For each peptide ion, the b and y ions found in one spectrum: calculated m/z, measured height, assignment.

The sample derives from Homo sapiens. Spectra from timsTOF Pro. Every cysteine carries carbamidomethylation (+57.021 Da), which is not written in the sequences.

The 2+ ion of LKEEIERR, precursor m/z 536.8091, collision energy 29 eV
331.220|100.0 "y2"
500.271|56.9 "b4"
573.347|50.0 "y4"
613.356|44.8 "b5"
702.389|51.7 "y5"
742.398|50.0 "b6"
831.432|62.1 "y6"
898.499|20.7 "b7"

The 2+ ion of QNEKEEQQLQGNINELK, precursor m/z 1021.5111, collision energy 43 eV
503.282|73.6 "y4"
629.289|100.0 "b5"
787.431|79.2 "y7"
886.390|18.9 "b7"
915.489|73.6 "y8"
1127.533|47.2 "b9"
1284.691|67.9 "y11"
1653.783|58.5 "b14"

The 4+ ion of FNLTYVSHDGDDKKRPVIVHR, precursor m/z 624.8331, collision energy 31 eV
262.119|39.1 "b2"
312.178|51.1 "y2"
502.827|26.1 "y8^2"
566.875|72.8 "y9^2"
624.388|56.5 "y10^2"
710.413|38.0 "y12^2"
720.452|39.1 "y6"
767.926|62.0 "y13^2"
836.456|100.0 "y14^2"
879.972|42.4 "y15^2"
929.506|21.7 "y16^2"
1061.561|22.8 "y18^2"

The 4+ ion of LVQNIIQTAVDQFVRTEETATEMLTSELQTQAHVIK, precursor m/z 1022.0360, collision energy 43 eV
568.345|69.6 "b5"
695.420|62.5 "y6"
796.468|71.4 "y7"
799.932|46.4 "y14^2"
924.526|98.2 "y8"
1001.020|66.1 "y18^2"
1037.610|16.1 "y9"
1093.576|100.0 "b19^2"
1180.586|57.1 "y21^2"
1253.685|73.2 "y11"
1354.733|32.2 "y12"
1467.817|39.3 "y13"
1569.864|37.5 "b14"

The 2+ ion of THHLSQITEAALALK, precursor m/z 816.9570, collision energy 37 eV
331.234|34.6 "y3"
376.173|100.0 "b3"
444.318|87.2 "y4"
489.257|91.0 "b4"
515.355|51.3 "y5"
576.289|83.3 "b5"
586.392|28.2 "y6"
704.347|50.0 "b6"
715.435|70.5 "y7"
816.483|12.8 "y8"
817.432|62.8 "b7"
929.567|24.4 "y9"
1057.625|66.7 "y10"
1118.559|25.6 "b10"
1144.657|12.8 "y11"
1257.741|24.4 "y12"
1373.717|29.5 "b13"
1394.800|26.9 "y13"

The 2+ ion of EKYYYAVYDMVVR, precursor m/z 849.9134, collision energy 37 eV
258.145|71.2 "b2"
373.256|47.1 "y3"
421.208|89.6 "b3"
504.296|47.1 "y4"
584.271|63.2 "b4"
747.335|43.7 "b5"
782.387|51.7 "y6"
818.372|37.9 "b6"
881.455|57.5 "y7"
917.440|25.3 "b7"
952.492|100.0 "y8"
1115.555|52.9 "y9"
1195.531|46.0 "b9"
1278.619|48.3 "y10"
1441.682|41.4 "y11"

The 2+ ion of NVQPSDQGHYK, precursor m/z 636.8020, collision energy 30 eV
342.177|89.6 "b3"
439.230|61.2 "b4"
447.235|89.6 "y3"
931.427|100.0 "y8"
1059.485|100.0 "y9"

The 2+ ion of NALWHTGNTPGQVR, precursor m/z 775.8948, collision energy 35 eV
299.171|44.1 "b3"
459.267|30.8 "y4"
485.251|78.3 "b4"
556.320|83.2 "y5"
622.310|51.0 "b5"
657.368|30.1 "y6"
723.357|53.9 "b6"
771.411|45.5 "y7"
780.379|15.4 "b7"
828.432|55.2 "y8"
929.480|83.2 "y9"
995.469|17.5 "b9"
1066.539|100.0 "y10"
1252.618|39.9 "y11"
1277.602|30.8 "b12"
1365.702|21.7 "y12"
1376.671|14.0 "b13"

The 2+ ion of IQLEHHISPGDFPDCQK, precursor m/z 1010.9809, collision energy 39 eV
435.202|86.4 "y3"
621.336|54.5 "b5"
647.282|16.7 "y5"
758.394|100.0 "b6"
871.478|86.4 "b7"
958.510|69.7 "b8"
1063.451|28.8 "y9"
1150.483|34.8 "y10"
1227.612|28.8 "b11"

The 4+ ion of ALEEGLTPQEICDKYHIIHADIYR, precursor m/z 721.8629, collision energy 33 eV
314.171|65.5 "b3"
338.182|41.7 "y2"
387.698|98.8 "y6^2"
443.214|25.0 "b4"
444.240|38.1 "y7^2"
451.266|56.0 "y3"
500.235|42.8 "b5"
566.293|60.7 "y4"
569.312|53.6 "y9^2"
613.319|42.8 "b6"
637.330|51.2 "y5"
650.844|29.8 "y10^2"
714.367|23.8 "b7"
714.891|56.0 "y11^2"
772.404|88.1 "y12^2"
774.389|48.8 "y6"
852.420|41.7 "y13^2"
887.473|54.8 "y7"
908.962|79.8 "y14^2"
973.483|67.9 "y15^2"
1000.557|44.0 "y8"
1037.512|42.8 "y16^2"
1056.027|27.4 "b18^2"
1086.039|100.0 "y17^2"
1136.563|71.4 "y18^2"
1300.680|27.4 "y10"
1341.635|21.4 "b12"
1428.775|15.5 "y11"
1543.802|22.6 "y12"